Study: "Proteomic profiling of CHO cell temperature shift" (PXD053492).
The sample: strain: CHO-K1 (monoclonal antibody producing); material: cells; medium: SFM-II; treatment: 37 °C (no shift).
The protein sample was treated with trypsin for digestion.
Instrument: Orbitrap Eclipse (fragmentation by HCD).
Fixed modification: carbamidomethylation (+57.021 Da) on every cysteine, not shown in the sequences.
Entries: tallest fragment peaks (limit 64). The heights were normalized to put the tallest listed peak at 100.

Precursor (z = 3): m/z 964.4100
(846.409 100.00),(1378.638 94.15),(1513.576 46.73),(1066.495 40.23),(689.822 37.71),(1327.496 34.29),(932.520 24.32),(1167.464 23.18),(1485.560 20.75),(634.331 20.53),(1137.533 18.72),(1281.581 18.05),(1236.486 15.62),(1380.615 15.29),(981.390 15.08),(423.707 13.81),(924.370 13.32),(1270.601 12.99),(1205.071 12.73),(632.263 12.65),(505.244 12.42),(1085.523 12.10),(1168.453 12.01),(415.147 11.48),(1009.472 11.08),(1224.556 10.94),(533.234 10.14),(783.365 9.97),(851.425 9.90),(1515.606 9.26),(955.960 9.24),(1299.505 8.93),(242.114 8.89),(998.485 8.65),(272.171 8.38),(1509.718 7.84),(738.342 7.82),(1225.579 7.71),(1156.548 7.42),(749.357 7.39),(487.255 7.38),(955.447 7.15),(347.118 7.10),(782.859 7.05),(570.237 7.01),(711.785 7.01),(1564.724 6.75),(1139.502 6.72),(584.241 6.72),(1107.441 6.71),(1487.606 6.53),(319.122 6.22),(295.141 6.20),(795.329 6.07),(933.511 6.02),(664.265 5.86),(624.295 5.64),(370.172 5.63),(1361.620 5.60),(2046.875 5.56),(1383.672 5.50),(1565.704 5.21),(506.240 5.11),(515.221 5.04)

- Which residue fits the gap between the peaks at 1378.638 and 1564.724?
  Difference 186.086, in line with tryptophan (W) (residue mass 186.079).

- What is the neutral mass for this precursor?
  M = (m/z − 1.00728) × 3 = 2890.208 Da.

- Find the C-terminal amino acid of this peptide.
  That is arginine (R).

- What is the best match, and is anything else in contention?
  TRDGSDYEGWCWPGSAGYPDFTNPR
Conf.: 99%

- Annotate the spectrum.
  272.17 y2; 487.26 y4; 634.33 y5; 749.36 y6; 846.41 y7; 423.71 y7++; 1009.47 y8; 505.24 y8++; 1066.50 y9; 1137.53 y10; 1224.56 y11; 1281.58 y12; 1378.64 y13; 689.82 y13++; 1564.72 y14; 782.86 y14++; 632.26 b6; 795.33 b7; 924.37 b8; 981.39 b9; 1167.46 b10; 584.24 b10++; 1327.50 b11; 1513.58 b12; 1361.62 y13-NH3; 1299.51 a11; 242.11 internal-PGS; 319.12 internal-WC-CO; 347.12 internal-WC; 370.17 internal-PGSAG; 533.23 internal-PGSAGY; 783.37 y14++ iso1

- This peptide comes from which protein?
  Neutral alpha-glucosidase AB (Ganab, A0A8C2MU62), residues 514 to 538 (shared; other genes: 1).

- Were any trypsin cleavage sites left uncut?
  1: after R2.